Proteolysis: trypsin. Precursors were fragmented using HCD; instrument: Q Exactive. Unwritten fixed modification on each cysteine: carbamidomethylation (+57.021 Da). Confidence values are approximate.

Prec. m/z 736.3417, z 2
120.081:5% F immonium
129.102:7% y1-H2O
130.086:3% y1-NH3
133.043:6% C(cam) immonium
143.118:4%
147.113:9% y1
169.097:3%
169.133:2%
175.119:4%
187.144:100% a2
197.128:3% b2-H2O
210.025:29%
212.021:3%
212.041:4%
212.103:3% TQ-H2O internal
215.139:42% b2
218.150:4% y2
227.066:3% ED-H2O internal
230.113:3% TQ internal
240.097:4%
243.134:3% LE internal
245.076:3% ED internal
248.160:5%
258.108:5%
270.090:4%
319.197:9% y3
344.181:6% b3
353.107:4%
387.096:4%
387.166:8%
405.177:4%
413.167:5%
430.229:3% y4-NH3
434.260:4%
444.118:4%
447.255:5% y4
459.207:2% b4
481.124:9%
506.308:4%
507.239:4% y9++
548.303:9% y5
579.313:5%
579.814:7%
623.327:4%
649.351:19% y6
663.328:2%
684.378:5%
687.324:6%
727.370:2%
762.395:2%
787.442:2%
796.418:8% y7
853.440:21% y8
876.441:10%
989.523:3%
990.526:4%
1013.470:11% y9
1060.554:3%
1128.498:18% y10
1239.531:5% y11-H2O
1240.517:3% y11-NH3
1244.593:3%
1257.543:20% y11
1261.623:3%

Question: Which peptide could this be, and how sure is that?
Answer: TLEDCGFTTQTAK
Chance of being right: 0.99

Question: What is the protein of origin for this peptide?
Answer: Ubiquitin-like domain-containing protein (PLOB_00011447, A0ABN8NGH3), residues 51 to 63.

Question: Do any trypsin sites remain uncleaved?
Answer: No.

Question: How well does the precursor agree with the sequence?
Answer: The calculated m/z comes out at 736.3403, for an error of +1.9 ppm.

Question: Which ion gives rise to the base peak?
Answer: Assignment for m/z 187.144: a2, i.e. the first 2 residues (TL), charge 1+, minus CO.